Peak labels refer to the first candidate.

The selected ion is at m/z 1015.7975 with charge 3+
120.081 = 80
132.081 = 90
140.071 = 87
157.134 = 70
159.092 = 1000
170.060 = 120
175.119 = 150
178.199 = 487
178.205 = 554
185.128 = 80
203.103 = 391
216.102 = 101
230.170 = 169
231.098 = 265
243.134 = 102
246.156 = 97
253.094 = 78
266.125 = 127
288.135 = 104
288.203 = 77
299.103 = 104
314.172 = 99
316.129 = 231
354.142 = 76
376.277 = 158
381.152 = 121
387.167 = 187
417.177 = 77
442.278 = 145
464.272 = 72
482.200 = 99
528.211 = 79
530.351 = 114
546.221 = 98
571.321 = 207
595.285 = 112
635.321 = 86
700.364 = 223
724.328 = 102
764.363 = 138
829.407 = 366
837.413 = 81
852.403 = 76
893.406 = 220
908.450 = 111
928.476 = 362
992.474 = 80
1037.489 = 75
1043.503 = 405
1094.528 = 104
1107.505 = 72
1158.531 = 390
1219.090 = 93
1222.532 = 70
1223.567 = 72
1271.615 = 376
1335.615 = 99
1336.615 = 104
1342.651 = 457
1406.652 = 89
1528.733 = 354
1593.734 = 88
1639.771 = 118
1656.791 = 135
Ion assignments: 159.092 (W immonium), 175.119 (y1), 203.103 (a2), 231.098 (b2), 246.156 (y2), 314.172 (int. EAL), 354.142 (int. TDH), 381.152 (int. DHQ), 387.167 (int. WEA), 417.177 (b3), 442.278 (y4-64), 482.200 (int. TDHQ), 528.211 (b4-18), 546.221 (b4), 571.321 (y5-64), 635.321 (y5), 700.364 (y6-64), 764.363 (y6), 829.407 (y7-64), 893.406 (y7), 928.476 (y8-64), 992.474 (y8), 1043.503 (y9-64), 1107.505 (y9), 1158.531 (y19(2+)), 1222.532 (y10), 1271.615 (y11-64), 1335.615 (y11), 1336.615 (y11+i), 1342.651 (y12-64), 1406.652 (y12), 1528.733 (y13-64), 1656.791 (y14-64)
Best match: TEWEALELTDHQWALDDVEEELM(ox)AR
Estimated confidence: near certain, 99%
Modified residues: oxidation on M23
Formula: C132H197N33O48S
Theoretical neutral mass: 3044.3709 Da
Precursor error: -0.1 ppm
Explained intensity: 64%
From protein: ER membrane protein complex subunit 3 (Emc3, Q99KI3)
Protein's organism: Mus musculus
Order not fixed by the main ion series: T1-E2, A5-L6, E7-W13, E21-M23

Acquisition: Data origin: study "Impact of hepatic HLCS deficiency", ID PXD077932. Species of origin: Mus musculus. Recorded for this sample: run type: fraction series; material: liver; genotype: Hlcs floxed; time: 24 h fasted; tmt mix: eGFP-injected control and iCre-injected Hlcs liver knockout; fraction: 7. The protease used was trypsin. Recorded with HCD fragmentation (instrument: Orbitrap Fusion Lumos).